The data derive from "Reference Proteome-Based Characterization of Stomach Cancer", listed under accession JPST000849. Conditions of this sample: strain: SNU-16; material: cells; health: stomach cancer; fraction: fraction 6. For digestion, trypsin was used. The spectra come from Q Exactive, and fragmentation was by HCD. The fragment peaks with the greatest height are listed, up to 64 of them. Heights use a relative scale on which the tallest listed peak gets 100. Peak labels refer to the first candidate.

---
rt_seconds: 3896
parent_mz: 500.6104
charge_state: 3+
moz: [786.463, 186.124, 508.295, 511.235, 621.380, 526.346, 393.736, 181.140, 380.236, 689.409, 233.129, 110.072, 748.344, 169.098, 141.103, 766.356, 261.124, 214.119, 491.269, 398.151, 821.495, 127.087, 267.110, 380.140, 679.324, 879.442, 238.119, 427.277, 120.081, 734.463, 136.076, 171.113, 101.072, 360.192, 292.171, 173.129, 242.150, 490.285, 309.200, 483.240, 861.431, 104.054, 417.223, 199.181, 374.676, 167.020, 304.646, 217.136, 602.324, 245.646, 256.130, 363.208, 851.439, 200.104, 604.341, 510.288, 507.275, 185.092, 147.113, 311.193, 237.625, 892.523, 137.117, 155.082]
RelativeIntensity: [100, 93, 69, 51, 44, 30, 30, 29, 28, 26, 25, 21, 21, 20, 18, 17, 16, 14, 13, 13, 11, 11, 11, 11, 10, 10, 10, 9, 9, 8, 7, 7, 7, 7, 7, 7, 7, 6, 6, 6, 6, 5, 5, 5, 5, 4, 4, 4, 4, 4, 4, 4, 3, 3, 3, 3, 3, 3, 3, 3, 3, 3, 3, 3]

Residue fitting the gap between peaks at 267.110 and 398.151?
Peak-to-peak difference 131.041; matches methionine (M), residue mass 131.040.

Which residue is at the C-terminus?
That is arginine (R).

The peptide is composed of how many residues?
A total of 13 residues.

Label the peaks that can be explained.
181.140 (y1); 309.200 (y2); 380.236 (y3); 508.295 (y4); 621.380 (y5); 311.193 (y5^2+); 734.463 (y6); 821.495 (y7); 267.110 (b2); 398.151 (b3); 511.235 (b4); 304.646 (b5^2+); 679.324 (b6); 766.356 (b7); 879.442 (b8); 292.171 (y2-NH3); 363.208 (y3-NH3); 490.285 (y4-H2O); 491.269 (y4-NH3); 380.140 (b3-H2O); 748.344 (b7-H2O); 374.676 (b7-H2O^2+); 861.431 (b8-H2O); 483.240 (a4); 141.103 (int(PA-CO)); 169.098 (int(PA)); 200.104 (int(QA)); 238.119 (int(PAS-H2O)); 242.150 (int(IQ)); 256.130 (int(PAS)); 101.072 (imm. Q); 104.054 (imm. M); 110.072 (imm. H)

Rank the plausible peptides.
* HEMLPASLIQAQR(+6), 0.99

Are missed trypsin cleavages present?
None were missed.

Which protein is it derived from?
6-phosphogluconate dehydrogenase, decarboxylating (PGD, P52209), residues 435 to 447.

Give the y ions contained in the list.
y1, y2, y3, y4, y5, y6 and y7.